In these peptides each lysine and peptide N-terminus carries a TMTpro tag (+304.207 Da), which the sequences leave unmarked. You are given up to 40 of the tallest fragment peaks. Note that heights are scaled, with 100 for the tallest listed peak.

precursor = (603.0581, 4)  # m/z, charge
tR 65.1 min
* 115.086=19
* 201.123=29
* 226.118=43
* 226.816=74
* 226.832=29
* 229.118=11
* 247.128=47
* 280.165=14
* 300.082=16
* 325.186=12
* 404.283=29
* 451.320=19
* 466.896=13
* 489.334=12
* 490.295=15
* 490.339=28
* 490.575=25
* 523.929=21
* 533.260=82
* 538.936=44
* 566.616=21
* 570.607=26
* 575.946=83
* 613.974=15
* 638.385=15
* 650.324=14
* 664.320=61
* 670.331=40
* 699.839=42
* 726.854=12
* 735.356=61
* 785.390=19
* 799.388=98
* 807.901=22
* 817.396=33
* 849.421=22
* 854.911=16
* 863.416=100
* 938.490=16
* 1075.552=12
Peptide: VYAGNEHN(deam)HAAQQPQVLDI
Conf.: very likely
Mass error: -0.5 ppm
Bond coverage: 10 of 18
Precursor neutral mass: 2408.203 Da
Order taken from the database: Y2-A3, G4-E6, N8-H9, P14-L17, D18-I19
Fragment assignments:
- y2, 247.13
- b1, 404.28
- b3, 638.39
- b6, 938.49
- b7, 1075.55
- b9^2, 664.32
- b10^2, 699.84
- b10^3, 466.90
- b11^2, 735.36
- b11^3, 490.58
- b12^2, 799.39
- b12^3, 533.26
- b13^2, 863.42
- b13^3, 575.95
- y2-H2O, 229.12
- b13-NH3^2, 854.91
- internal QP, 226.12
- internal PQV, 325.19

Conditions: Proteolysis: trypsin. The data come from Orbitrap Fusion Lumos.